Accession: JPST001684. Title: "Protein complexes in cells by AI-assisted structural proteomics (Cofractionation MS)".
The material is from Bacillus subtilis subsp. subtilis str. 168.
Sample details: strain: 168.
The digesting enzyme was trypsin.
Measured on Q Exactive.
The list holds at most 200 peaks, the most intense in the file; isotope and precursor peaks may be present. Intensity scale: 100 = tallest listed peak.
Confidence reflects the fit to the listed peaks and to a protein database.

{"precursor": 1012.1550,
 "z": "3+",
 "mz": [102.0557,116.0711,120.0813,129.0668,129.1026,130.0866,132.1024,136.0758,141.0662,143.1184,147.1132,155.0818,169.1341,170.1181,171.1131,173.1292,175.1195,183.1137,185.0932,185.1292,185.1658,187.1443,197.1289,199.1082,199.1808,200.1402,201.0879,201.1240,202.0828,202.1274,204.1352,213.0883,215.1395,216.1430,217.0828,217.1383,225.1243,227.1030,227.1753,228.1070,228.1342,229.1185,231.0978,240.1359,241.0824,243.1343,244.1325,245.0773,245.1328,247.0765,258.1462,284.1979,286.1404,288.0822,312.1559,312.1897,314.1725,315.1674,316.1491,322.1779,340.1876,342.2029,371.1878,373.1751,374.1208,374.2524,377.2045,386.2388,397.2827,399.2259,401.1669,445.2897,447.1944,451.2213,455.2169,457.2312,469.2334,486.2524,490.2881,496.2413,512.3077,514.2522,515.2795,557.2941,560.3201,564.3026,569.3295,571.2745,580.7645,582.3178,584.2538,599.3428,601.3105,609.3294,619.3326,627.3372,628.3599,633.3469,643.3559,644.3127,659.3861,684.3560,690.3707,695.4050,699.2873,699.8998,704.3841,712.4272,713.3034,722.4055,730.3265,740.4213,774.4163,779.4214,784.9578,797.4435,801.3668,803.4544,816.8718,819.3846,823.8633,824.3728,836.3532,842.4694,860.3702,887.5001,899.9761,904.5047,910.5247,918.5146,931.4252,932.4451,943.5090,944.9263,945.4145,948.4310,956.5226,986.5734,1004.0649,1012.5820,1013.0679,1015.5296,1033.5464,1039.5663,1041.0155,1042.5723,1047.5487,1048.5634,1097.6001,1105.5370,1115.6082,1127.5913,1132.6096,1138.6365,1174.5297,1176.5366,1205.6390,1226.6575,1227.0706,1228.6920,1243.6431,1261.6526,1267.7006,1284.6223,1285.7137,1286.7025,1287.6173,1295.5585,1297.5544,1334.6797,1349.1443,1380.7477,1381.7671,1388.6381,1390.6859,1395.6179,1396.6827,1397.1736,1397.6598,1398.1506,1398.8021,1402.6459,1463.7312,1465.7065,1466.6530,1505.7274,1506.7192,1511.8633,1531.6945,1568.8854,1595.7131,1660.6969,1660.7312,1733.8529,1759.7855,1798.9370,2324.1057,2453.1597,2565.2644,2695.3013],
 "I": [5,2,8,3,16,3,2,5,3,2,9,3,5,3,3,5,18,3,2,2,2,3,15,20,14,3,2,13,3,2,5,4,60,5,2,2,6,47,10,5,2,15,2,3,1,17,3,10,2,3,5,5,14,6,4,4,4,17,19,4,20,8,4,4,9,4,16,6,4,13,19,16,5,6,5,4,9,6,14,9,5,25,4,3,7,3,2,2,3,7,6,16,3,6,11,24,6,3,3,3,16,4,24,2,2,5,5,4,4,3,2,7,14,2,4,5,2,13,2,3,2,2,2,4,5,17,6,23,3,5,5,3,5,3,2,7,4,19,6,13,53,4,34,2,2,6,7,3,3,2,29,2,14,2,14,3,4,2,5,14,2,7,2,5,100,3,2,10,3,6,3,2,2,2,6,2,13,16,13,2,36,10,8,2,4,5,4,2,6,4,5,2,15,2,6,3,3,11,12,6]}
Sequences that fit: unknown